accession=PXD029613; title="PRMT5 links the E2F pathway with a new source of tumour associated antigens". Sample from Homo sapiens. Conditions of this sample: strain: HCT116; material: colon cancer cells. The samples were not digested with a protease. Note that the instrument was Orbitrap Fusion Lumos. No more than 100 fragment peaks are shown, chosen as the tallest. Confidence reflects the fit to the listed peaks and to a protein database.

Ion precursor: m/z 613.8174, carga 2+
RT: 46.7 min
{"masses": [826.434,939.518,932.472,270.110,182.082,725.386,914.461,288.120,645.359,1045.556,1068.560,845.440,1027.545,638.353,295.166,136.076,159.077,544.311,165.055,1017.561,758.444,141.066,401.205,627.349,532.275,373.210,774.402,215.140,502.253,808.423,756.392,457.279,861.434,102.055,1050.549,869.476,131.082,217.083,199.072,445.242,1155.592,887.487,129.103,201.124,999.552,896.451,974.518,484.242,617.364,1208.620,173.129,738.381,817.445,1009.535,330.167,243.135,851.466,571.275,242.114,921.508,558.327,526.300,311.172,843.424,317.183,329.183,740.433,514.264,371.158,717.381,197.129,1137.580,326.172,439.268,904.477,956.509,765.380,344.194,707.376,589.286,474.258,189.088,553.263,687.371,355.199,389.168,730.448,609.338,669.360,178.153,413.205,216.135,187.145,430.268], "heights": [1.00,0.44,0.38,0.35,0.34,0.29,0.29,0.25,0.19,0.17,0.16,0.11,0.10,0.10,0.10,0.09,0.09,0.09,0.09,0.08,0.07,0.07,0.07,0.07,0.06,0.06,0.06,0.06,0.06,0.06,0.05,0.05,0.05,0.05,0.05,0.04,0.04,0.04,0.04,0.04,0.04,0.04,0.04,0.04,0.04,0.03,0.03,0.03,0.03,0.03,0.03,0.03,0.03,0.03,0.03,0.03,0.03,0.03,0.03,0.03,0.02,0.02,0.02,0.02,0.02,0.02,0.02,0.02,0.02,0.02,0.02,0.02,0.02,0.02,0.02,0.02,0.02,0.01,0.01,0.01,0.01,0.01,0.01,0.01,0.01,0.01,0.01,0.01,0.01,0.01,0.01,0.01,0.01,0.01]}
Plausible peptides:
* ASEITSKGASLY	almost certain
PTMs: none
Chemical formula: C53H87N13O20
Precursor error: +1.0 ppm
Share of listed intensity explained: 79%
Backbone bonds with an ion: 11 of 11
Order taken from the database: none
Assigned peaks: 182.082 is y1, 295.166 is y2, 638.353 is y6, 725.386 is y7, 826.434 is y8, 939.518 is y9, 1068.560 is y10, 1155.592 is y11, 159.077 is b2, 288.120 is b3, 401.205 is b4, 502.253 is b5, 589.286 is b6, 717.381 is b7, 774.402 is b8, 845.440 is b9, 932.472 is b10, 1045.556 is b11, 707.376 is y7-H2O, 808.423 is y8-H2O, 921.508 is y9-H2O, 1050.549 is y10-H2O, 1137.580 is y11-H2O, 141.066 is b2-H2O, 270.110 is b3-H2O, 484.242 is b5-H2O, 571.275 is b6-H2O, 756.392 is b8-H2O, 914.461 is b10-H2O, 1027.545 is b11-H2O, 131.082 is a2, 373.210 is a4, 474.258 is a5, 817.445 is a9, 904.477 is a10, 1017.561 is a11, 173.129 is int SL-CO, 187.145 is int IT-CO, 189.088 is int TS, 197.129 is int IT-H2O, 199.072 is int SE-H2O, 201.124 is int SL, 215.140 is int IT, 216.135 is int SK, 217.083 is int SE, 243.135 is int EI, 317.183 is int TSK, 329.183 is int GASL, 330.167 is int SEI, 344.194 is int SKGA, 430.268 is int ITSK, 102.055 is imm E, 136.076 is imm Y